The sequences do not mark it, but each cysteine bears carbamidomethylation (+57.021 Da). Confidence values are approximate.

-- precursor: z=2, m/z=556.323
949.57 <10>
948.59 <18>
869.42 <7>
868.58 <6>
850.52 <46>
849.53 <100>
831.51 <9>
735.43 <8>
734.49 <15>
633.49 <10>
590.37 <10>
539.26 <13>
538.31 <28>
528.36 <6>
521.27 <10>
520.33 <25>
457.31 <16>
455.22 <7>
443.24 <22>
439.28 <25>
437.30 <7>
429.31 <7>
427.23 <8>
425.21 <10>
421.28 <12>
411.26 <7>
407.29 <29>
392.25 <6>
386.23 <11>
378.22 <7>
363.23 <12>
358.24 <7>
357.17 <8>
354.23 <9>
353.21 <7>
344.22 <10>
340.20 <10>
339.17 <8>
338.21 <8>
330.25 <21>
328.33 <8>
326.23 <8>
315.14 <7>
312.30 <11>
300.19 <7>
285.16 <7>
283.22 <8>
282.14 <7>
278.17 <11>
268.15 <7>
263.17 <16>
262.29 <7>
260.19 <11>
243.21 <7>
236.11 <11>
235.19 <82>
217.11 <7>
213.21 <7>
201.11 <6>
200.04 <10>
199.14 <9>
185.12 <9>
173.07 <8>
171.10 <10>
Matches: {"YVDTLIFLK": 0.99}
Chemical formula: C55H86N10O14 | Monoisotopic mass: 1110.6325 Da | Explained intensity: 46% | Bond coverage: 7 of 8 | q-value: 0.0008 | Order taken from the database: L8-K9
Fragment annotation:
y2 260.19
y3 407.29
y4 520.33
y5 633.49
y6 734.49
y7 849.53
y8 948.59
b2 263.17
b3 378.22
y2-17 243.21
y7-18 831.51
a2 235.19
y4+i 521.27
y6+i 735.43
y7+i 850.52
y8+i 949.57

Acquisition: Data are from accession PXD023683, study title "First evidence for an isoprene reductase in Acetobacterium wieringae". Proteolysis: trypsin. For these measurements the instrument was Orbitrap Fusion Lumos and fragmentation was done by HCD. Fragment masses are of low resolution, good to about 0.5 m/z.